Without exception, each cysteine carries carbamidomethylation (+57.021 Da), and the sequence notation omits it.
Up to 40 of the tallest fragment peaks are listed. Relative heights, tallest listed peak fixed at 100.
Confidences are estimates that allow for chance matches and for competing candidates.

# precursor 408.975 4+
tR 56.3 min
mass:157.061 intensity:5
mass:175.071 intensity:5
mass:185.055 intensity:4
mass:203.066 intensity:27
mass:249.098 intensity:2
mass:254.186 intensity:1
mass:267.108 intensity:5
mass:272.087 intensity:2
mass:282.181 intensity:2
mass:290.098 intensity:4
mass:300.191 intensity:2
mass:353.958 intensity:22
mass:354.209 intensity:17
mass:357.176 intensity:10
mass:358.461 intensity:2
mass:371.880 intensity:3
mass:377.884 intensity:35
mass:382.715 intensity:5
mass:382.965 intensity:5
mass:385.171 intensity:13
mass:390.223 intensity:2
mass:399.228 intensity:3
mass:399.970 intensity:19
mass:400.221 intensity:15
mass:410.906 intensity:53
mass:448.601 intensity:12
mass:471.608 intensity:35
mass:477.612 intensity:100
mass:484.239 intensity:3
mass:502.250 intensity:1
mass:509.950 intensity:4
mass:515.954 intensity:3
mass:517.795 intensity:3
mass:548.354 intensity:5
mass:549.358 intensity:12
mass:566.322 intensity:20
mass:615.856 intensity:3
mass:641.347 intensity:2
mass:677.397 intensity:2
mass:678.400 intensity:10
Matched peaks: y9++ (517.80), y10++ (566.32), y10+++ (377.88), y11++ (615.86), y11+++ (410.91), y12+++ (448.60), y13+++ (477.61), y13++++ (358.46), y14+++ (515.95), b2+ (203.07), b3+ (290.10), b5+ (502.25), b2-H2O+ (185.06), b3-H2O+ (272.09), b4-H2O+ (385.17), b5-H2O+ (484.24), a2+ (175.07), int(SLV-H2O) (282.18), int(SLV) (300.19)
Rank 1: SDSLVPGTHTPPIRR
Certainty: 0.90
PTMs: none; Protein: Phosphatase and actin regulator 1 (Phactr1, Q2M3X8); Residues: 95-109; Organism: Mus musculus; Precursor neutral mass: 1631.871 Da; Order not shown by the fragments: G7-R15

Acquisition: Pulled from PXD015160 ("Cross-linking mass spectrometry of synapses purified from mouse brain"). Species: Mus musculus. Conditions of this sample: material: hippocampal synaptosomes; treatment: DSSO cross-linking. Protease used: trypsin. Tandem mass spectra were obtained on LTQ Orbitrap by means of CID fragmentation.